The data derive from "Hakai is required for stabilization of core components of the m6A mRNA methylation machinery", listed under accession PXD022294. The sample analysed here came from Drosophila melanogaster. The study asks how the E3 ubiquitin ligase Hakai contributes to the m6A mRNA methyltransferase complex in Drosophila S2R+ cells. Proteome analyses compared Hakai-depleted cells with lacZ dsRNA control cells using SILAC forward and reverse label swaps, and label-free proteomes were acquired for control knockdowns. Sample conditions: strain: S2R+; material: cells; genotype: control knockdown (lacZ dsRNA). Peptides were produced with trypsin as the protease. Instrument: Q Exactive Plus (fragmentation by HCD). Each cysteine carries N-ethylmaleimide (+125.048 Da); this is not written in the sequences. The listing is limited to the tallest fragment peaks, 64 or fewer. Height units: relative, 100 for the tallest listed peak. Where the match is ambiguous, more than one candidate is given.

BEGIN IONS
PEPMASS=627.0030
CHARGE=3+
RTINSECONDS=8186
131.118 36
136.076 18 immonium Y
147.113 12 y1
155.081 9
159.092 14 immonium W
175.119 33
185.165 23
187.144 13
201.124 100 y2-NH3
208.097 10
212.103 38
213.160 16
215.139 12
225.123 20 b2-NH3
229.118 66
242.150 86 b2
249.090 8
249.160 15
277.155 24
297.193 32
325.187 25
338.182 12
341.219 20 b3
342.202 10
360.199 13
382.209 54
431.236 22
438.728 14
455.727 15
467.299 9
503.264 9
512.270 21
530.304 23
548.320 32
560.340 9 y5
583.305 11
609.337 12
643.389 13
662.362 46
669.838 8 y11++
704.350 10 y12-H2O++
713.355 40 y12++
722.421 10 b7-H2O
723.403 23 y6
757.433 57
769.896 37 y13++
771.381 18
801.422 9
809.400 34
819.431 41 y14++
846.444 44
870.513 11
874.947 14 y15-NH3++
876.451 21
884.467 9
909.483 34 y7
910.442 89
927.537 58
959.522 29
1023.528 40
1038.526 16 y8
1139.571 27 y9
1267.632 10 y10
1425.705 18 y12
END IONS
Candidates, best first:
1. LQVISAQTEWYVDKAK, 99%
Mods: none; Formula: C86H135N21O26; Matched intensity: 34%; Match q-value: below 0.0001; Observed mass: 1877.987 Da